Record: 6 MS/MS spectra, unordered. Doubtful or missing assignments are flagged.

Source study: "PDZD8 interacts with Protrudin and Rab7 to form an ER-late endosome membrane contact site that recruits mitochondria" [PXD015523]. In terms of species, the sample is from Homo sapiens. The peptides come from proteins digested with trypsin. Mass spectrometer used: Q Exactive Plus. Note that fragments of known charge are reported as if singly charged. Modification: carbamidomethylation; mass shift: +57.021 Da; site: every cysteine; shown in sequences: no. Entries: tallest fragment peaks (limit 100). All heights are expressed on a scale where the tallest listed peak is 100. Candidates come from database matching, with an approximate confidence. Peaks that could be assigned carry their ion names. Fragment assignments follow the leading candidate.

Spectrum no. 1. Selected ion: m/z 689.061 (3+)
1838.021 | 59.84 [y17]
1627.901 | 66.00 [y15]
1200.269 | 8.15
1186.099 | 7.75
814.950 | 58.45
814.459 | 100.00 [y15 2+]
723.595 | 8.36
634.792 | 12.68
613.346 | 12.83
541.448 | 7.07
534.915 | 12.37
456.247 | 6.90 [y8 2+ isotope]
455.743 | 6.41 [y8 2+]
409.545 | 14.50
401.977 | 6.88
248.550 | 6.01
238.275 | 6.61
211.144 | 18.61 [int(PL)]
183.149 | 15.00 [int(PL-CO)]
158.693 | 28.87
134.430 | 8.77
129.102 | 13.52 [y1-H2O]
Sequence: AGVPLPPNLKPAPPPTIEEK (confidence 60%)
Measured neutral mass: 2064.161 Da

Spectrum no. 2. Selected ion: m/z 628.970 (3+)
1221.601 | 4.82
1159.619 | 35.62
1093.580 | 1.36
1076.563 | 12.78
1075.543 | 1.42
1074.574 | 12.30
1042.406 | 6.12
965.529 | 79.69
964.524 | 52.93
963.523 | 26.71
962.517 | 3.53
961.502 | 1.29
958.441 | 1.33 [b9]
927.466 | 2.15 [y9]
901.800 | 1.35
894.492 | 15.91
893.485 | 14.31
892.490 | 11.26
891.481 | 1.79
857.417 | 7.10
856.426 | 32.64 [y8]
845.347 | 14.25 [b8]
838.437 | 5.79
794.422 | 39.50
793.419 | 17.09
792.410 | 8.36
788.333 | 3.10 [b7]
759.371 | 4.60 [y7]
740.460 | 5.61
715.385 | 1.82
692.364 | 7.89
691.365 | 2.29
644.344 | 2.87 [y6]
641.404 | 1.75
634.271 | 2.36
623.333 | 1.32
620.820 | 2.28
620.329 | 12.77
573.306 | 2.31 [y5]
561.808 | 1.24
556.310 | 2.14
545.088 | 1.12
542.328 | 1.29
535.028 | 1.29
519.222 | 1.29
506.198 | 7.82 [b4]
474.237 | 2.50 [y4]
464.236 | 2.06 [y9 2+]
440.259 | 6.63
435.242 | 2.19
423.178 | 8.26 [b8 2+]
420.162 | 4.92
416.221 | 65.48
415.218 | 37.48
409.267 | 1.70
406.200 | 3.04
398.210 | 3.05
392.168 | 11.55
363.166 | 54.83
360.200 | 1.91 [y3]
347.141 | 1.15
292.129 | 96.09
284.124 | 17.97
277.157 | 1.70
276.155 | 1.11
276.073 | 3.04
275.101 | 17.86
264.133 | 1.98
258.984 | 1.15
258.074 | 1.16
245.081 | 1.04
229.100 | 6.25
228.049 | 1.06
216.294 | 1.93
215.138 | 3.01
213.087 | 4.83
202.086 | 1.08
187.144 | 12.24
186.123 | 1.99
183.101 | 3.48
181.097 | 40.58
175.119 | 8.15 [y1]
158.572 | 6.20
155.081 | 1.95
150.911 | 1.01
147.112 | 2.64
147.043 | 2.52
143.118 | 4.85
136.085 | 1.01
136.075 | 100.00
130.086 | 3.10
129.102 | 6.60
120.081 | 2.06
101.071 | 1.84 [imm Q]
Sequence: (-17.03)-QHEQPGQGIAPDAVNGQR (confidence 90%)
Mods: cyclisation to pyroglutamate on the N-terminus | Cleavages seen: 11 of 17 | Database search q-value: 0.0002 | Protein match: Lipopolysaccharide-responsive and beige-like anchor protein (LRBA, P50851) | Measured neutral mass: 1883.888 Da

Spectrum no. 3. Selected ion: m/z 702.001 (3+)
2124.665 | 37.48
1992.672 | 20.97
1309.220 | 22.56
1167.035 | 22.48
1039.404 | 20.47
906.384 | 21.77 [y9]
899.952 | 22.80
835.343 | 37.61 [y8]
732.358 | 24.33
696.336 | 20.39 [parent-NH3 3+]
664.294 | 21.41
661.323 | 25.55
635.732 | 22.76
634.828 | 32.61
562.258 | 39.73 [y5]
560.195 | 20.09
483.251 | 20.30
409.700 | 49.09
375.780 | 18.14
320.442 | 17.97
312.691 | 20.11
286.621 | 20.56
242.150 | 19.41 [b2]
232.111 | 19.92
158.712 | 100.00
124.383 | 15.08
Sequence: IQAAASTPTNATAASDANTGDR (confidence 60%)
Measured neutral mass: 2102.981 Da

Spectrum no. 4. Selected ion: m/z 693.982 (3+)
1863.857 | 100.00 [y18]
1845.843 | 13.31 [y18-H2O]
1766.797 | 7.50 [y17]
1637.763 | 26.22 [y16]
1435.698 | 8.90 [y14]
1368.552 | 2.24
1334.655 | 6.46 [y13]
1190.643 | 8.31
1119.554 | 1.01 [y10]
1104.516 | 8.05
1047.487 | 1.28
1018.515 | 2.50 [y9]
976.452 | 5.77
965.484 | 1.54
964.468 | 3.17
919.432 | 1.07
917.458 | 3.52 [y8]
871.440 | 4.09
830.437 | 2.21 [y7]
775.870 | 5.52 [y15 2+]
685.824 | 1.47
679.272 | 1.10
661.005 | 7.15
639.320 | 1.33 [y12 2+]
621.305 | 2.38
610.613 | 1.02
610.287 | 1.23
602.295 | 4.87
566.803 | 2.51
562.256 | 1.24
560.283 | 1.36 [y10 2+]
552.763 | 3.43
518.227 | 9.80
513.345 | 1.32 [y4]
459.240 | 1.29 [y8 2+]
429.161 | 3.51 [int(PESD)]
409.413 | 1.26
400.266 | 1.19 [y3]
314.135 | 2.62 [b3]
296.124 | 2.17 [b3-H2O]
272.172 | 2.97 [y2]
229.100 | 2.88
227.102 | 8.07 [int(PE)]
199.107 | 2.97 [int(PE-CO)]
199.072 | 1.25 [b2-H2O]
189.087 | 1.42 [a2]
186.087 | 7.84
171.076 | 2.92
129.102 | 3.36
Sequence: ESPESDTGSATTSSDDIKPR (confidence 99%)
Mods: none | Cleavages seen: 14 of 19 | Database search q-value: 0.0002 | Protein match: BTB/POZ domain-containing protein 8 (BTBD8, Q5XKL5) | Measured neutral mass: 2078.924 Da

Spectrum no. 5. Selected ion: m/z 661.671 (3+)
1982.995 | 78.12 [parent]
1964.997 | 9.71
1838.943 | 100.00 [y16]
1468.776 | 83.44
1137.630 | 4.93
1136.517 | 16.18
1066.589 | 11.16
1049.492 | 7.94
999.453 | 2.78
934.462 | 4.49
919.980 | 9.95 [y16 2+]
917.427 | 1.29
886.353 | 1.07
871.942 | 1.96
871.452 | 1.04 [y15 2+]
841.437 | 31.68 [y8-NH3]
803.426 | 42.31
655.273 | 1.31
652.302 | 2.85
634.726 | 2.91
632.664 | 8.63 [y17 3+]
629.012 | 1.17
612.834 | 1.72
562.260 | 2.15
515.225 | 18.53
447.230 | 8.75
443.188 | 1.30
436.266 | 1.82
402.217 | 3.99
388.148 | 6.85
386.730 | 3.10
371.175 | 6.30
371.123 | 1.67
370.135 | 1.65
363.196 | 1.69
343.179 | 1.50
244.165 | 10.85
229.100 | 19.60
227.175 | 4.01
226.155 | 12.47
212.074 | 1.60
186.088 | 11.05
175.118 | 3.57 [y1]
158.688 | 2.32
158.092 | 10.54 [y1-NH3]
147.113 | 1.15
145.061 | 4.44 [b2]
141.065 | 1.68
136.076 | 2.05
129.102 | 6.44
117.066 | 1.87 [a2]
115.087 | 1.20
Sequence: SGPQHIPHDRMLPSASPR (confidence 60%)
Measured neutral mass: 1981.991 Da

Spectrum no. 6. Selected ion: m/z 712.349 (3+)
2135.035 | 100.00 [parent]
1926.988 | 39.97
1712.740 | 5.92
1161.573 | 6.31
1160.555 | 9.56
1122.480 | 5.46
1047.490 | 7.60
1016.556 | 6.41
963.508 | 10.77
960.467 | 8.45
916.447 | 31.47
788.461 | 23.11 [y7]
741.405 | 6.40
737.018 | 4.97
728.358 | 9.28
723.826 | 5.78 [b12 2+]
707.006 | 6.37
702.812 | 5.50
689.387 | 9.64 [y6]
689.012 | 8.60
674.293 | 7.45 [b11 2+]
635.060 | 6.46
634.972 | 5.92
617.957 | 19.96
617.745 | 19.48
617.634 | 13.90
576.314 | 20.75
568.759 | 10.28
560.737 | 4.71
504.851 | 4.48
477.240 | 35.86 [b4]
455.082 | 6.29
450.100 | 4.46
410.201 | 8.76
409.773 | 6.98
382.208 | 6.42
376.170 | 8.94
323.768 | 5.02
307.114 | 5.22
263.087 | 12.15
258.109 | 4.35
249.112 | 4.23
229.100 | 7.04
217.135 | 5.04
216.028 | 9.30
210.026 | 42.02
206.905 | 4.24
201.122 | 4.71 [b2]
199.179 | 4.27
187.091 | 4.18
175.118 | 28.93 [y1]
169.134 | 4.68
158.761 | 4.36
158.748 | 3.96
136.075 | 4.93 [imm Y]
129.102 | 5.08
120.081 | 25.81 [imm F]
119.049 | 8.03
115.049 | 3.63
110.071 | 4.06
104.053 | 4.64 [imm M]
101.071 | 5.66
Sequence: SIFETYM(+15.99)SKEDVSEGLKR (confidence 90%)
Mods: oxidation on M7 | Cleavages seen: 5 of 17 | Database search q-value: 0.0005 | Protein match: DIS3-like exonuclease 2 (DIS3L2, Q8IYB7) | Measured neutral mass: 2134.025 Da